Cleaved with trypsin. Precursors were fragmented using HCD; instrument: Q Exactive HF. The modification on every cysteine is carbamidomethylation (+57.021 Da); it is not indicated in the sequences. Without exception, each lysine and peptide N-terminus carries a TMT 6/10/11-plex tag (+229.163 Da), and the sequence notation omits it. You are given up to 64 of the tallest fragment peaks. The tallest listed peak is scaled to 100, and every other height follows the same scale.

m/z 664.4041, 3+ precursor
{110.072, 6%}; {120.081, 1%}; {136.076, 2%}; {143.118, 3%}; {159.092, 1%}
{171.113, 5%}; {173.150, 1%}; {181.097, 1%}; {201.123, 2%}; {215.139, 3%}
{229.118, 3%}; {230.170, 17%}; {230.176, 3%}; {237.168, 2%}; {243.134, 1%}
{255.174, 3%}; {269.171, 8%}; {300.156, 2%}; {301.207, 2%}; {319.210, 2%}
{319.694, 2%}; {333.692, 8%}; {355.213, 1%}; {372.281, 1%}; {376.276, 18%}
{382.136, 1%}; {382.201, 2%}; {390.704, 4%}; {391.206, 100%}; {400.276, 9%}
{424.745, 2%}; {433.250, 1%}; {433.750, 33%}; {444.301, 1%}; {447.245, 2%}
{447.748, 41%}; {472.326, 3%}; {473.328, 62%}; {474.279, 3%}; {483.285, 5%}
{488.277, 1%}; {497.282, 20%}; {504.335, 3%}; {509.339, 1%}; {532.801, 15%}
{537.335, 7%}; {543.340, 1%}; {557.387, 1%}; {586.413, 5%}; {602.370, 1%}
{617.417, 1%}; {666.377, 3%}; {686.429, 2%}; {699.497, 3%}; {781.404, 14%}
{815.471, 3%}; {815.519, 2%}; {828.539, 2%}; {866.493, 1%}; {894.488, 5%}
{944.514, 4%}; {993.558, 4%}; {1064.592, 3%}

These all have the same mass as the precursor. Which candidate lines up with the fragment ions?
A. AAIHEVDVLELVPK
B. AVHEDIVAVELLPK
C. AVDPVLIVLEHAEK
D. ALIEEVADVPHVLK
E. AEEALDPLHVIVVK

B

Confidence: 0.99
Ions assigned: 391.206: b5++, 473.328: y2, 447.748: b6++, 497.282: b7++, 376.276: y1, 230.170: whole tag, 532.801: b8++, 781.404: b5, 400.276: b2, 269.171: b3++, 333.692: b4++, 537.335: b3, 110.072: H immonium, 586.413: y3, 894.488: b6, 171.113: internal-VA, 993.558: b7, 229.118: internal-DI, 143.118: internal-VA-CO, 215.139: internal-EL-CO, 666.377: b4, 699.497: y4, 1064.592: b8, 301.207: b1, 237.168: y2++, 828.539: y5, 382.201: b5-H2O++, 201.123: internal-DI-CO, 300.156: internal-AVE, 243.134: internal-EL, 509.339: a3, 488.277: b7-H2O++, 372.281: a2, 866.493: a6, 382.136: internal-HED